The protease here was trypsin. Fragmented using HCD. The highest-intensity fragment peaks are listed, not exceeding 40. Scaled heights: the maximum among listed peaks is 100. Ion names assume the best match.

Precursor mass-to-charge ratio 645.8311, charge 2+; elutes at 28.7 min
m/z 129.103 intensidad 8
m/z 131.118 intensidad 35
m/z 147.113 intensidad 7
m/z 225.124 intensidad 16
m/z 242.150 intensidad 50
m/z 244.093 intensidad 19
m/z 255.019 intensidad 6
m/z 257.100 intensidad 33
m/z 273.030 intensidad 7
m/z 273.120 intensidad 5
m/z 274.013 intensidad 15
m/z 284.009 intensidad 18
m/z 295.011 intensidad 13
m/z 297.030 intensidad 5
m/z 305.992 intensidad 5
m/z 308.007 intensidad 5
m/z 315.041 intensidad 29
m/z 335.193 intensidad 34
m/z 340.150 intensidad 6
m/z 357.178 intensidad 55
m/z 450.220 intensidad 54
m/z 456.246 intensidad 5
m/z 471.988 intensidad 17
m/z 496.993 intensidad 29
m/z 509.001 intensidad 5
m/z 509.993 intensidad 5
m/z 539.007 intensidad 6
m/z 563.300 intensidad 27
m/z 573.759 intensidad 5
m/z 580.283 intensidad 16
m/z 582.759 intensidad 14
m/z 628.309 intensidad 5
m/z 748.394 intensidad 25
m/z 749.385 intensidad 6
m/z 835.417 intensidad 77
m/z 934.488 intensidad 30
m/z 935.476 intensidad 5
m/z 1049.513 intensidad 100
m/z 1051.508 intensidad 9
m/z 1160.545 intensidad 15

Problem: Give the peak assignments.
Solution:
- y1-H2O, 129.103
- y1, 147.113
- b2-NH3, 225.124
- b2, 242.150
- QD internal, 244.093
- SGQ internal, 273.120
- y3, 335.193
- b3-NH3, 340.150
- b3, 357.178
- y4, 450.220
- b4, 456.246
- y5, 563.300
- y11-H2O²⁺, 580.283
- y8, 835.417
- y9, 934.488
- y10, 1049.513
- y11-NH3, 1160.545

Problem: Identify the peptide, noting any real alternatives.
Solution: LQDVSGQLN[Deamidated]STK - 0.99

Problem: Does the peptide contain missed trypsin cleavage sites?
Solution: It has none.